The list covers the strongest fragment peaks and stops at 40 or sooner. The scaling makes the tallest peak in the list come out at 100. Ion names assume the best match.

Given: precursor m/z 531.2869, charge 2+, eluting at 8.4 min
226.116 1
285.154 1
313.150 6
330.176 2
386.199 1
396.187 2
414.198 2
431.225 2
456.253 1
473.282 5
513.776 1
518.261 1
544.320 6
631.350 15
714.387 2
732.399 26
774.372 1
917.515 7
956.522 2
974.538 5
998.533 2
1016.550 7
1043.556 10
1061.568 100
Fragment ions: y4 at 473.282, y5 at 544.320, y6 at 631.350, y7 at 732.399, y8 at 917.515, y9 at 974.538, b3 at 330.176, b4 at 431.225, b5 at 518.261, b8 at 774.372, y4-17 at 456.253, y7-18 at 714.387, y9-18 at 956.522, b3-17 at 313.150, b4-17 at 414.198, prec at 1061.568
Putative peptide: SGK[Carbamidomethyl]TSAGQLR
Match confidence: probable
Modifications: carbamidomethylation on K3
Intensity explained: 88%
Backbone bonds with an ion: 7 of 9
Taxon: Caulobacter vibrioides
Precursor neutral mass: 1060.559 Da

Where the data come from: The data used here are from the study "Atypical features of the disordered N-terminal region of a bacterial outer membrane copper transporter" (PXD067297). Material from Caulobacter vibrioides NA1000 was analysed. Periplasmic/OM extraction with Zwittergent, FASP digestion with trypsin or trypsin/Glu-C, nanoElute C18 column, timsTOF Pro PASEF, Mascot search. Experimental condition: strain: NA1000; medium: PYE. Proteins were proteolysed with trypsin. The spectra were recorded on timsTOF Pro.